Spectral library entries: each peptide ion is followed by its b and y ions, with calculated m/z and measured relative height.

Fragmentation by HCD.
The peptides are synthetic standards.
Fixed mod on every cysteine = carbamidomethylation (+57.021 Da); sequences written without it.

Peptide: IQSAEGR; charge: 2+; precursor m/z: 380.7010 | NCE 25
m=175.119 h=24 <y1>
m=232.140 h=11 <y2>
m=242.150 h=23 <b2>
m=324.159 h=3 <y6++>
m=329.182 h=2 <b3>
m=432.220 h=9 <y4>
m=519.252 h=100 <y5>

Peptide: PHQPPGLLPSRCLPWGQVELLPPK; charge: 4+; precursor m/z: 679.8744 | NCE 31
m=147.113 h=10 <y1>
m=171.113 h=4 <y3++>
m=235.119 h=26 <b2>
m=244.166 h=16 <y2>
m=284.197 h=1 <y5++>
m=307.656 h=4 <b6++>
m=341.218 h=100 <y3>
m=363.178 h=20 <b3>
m=364.198 h=10 <b7++>
m=398.252 h=1 <y7++>
m=420.740 h=9 <b8++>
m=454.302 h=8 <y4>
m=460.230 h=1 <b4>
m=485.263 h=2 <b13+++>
m=490.792 h=4 <y9++>
m=517.614 h=1 <b14+++>
m=567.386 h=5 <y5>
m=598.647 h=1 <b16+++>
m=614.305 h=16 <b6>
m=626.342 h=4 <y16+++>
m=632.358 h=5 <y11++>
m=641.333 h=4 <b17+++>
m=670.848 h=9 <b12++>
m=674.356 h=6 <b18+++>
m=696.429 h=17 <y6>
m=727.389 h=60 <b7>
m=727.390 h=60 <b13++>
m=768.916 h=2 <y13++>
m=775.917 h=2 <b14++>
m=795.497 h=12 <y7>
m=825.111 h=2 <b22+++>
m=840.473 h=10 <b8>
m=857.462 h=3 <b23+++>
m=868.956 h=5 <b15++>
m=890.482 h=3 <y15++>
m=897.467 h=11 <b16++>
m=939.009 h=19 <y16++>
m=961.496 h=9 <b17++>
m=980.578 h=7 <y9>
m=1075.552 h=5 <b19++>
m=1132.094 h=2 <b20++>
m=1166.657 h=2 <y10>
m=1536.824 h=3 <y13>

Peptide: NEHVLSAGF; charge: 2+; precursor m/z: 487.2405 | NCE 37
m=166.086 h=100 <y1>
m=223.108 h=48 <y2>
m=244.093 h=1 <b2>
m=294.145 h=2 <y3>
m=381.152 h=74 <b3>
m=480.220 h=44 <b4>
m=593.304 h=13 <b5>
m=680.336 h=6 <b6>
m=751.373 h=1 <b7>
m=808.395 h=3 <b8>

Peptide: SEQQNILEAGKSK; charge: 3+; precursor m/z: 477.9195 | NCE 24
m=147.113 h=1 <y1>
m=210.134 h=1 <y4++>
m=217.082 h=42 <b2>
m=234.145 h=4 <y2>
m=245.653 h=3 <y5++>
m=310.174 h=4 <y6++>
m=345.140 h=6 <b3>
m=362.240 h=1 <y3>
m=366.716 h=12 <y7++>
m=419.261 h=13 <y4>
m=423.258 h=3 <y8++>
m=473.199 h=3 <b4>
m=480.280 h=12 <y9++>
m=490.298 h=28 <y5>
m=544.309 h=26 <y10++>
m=587.242 h=25 <b5>
m=608.338 h=100 <y11++>
m=619.341 h=63 <y6>
m=643.323 h=1 <b12++>
m=672.859 h=7 <y12++>
m=700.326 h=30 <b6>
m=732.425 h=36 <y7>
m=813.410 h=2 <b7>
m=845.509 h=3 <y8>
m=942.453 h=1 <b8>
m=959.552 h=4 <y9>